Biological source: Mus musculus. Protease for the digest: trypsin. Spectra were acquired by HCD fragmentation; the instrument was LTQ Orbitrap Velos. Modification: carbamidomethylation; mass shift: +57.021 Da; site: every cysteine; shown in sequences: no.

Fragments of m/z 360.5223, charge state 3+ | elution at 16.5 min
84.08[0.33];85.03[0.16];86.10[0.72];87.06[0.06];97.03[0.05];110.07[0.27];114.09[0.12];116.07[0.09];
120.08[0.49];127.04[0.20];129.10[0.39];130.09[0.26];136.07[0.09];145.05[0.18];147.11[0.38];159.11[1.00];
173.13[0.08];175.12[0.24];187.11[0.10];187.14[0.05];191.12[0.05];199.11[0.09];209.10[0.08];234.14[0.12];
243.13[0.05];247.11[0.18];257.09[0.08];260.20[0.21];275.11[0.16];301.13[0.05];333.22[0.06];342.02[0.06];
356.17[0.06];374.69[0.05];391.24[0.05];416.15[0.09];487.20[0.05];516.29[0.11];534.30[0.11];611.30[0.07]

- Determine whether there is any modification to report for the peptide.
  No, none.

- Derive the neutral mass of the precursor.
  Take the m/z, subtract 1.00728, multiply what remains by 3, and you get 1078.545 Da.

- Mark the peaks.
  imm K-NH3	84.08
imm L/I	86.10
imm H	110.07
imm F	120.08
y1-H2O	129.10
y1-NH3	130.09
imm Y	136.07
y1	147.11
y2	234.14
y3	333.22
int FAH	356.17
y6(2+)	374.69
y5	611.30

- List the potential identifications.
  {"IFAHYDVSK": "high"}

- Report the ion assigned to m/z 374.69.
  Peak m/z 374.69 -> y6(2+): the last 6 residues (HYDVSK), charge 2+.

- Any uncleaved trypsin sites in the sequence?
  None present.

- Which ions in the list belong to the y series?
  y1, y2, y3, y5 and y6.

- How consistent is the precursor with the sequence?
  The mass error is +0.3 ppm, as the calculated m/z is 360.5222.